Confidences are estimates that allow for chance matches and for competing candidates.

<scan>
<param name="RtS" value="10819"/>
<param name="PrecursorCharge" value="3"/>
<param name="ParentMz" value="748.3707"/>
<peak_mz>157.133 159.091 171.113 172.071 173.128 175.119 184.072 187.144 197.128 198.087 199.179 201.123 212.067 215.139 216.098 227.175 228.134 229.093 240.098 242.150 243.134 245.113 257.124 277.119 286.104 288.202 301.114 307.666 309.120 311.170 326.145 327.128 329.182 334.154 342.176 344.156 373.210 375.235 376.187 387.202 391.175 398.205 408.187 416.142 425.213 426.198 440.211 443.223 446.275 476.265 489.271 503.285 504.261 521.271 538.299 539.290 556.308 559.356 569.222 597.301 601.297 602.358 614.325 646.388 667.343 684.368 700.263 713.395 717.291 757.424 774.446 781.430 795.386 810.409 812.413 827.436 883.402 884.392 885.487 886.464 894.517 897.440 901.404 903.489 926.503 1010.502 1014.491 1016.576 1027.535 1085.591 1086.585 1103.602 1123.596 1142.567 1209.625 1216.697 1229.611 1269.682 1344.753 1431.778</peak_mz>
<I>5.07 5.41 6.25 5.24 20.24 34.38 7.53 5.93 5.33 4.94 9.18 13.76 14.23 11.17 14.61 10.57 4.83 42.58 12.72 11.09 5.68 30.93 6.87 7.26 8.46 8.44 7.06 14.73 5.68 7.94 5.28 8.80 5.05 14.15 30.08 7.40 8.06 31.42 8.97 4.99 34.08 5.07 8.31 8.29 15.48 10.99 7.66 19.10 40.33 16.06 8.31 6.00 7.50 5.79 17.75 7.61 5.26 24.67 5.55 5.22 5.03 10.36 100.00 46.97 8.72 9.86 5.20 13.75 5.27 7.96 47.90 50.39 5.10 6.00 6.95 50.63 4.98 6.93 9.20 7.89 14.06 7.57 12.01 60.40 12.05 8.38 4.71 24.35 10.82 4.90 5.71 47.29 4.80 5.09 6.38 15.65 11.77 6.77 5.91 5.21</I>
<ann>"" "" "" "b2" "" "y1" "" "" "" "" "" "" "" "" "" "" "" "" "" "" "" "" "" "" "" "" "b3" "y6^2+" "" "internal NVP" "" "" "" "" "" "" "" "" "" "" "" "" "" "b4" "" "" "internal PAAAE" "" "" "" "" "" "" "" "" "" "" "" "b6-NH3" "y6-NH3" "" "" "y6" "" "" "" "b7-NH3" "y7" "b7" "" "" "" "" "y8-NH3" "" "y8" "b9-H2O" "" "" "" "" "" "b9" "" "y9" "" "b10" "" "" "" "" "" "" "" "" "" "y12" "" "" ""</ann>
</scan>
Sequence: NGEDVAMLAISDTVNVPAAAER
Estimated probability: 99%
Close rivals: none in contention
Elemental formula: C93H155N27O35S | Calculated mass: 2242.0900 Da | Error: +0.1 ppm | Intensity explained: 23% | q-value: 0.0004 | Order taken from the database: N1-G2, V5-M7, L8-A9, S11-T13, P17-E21

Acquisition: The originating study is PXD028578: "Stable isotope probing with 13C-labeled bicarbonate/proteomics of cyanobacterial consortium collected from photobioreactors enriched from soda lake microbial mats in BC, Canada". Origin (species): Phormidium sp. OSCR. Cell pellets lysed in SDT buffer with bead beating and heating; FASP tryptic digestion; nanoLC on 50 cm PepMap C18 column, 260 min gradient, Q Exactive Plus Orbitrap; 13C/12C of peptides by Calis-p. Sample details: material: cell pellet; treatment: 13C-bicarbonate (2% 13C); setting: stirred photobioreactor, 16:8 h light:dark. The proteins had been digested by trypsin. The technique used to fragment the peptides was HCD.